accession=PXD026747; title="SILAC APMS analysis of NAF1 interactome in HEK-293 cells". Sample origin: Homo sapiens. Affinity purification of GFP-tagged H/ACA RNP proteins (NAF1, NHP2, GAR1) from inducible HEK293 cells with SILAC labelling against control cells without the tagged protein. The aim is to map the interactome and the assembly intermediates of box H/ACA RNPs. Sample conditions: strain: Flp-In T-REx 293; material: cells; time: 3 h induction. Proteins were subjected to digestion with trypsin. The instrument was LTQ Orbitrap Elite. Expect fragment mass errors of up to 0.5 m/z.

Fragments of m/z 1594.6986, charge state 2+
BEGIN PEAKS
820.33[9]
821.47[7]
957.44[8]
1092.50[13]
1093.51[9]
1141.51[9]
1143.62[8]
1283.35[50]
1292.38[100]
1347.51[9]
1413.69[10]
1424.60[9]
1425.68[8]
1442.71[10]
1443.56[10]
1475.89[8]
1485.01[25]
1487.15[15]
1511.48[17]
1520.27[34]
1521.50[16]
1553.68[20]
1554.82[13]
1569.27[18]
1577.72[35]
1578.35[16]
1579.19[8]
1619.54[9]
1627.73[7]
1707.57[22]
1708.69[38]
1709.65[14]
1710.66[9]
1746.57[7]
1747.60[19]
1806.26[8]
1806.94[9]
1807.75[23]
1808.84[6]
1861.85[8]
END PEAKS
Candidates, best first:
1. SEFNEPGEDFTEVHQNWNAHSSASEHAK(+4.03) [90%]
Modifications: a SILAC label on K28
Formula: C136H186[2H]4N40O50
Precursor mass error: +0.7 ppm
Bond coverage: 7 of 27
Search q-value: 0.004
Protein: H/ACA ribonucleoprotein complex non-core subunit NAF1 (NAF1, Q96HR8)
Species: Homo sapiens
Residues the ladder does not order: S1-E2, F3-D9, F10-E12, H14-Q15, N16-A19, S21-K28
Marked peaks: y15 at 1707.57, y14-NH3 at 1553.68, y26²⁺ at 1487.15, y14-NH3 isotope at 1554.82, y19²⁺ at 1092.50, y13 at 1442.71, y13 isotope at 1443.56, y13-H2O at 1424.60, y16 at 1806.94, y8 at 820.33, y9 at 957.44, b15 at 1746.57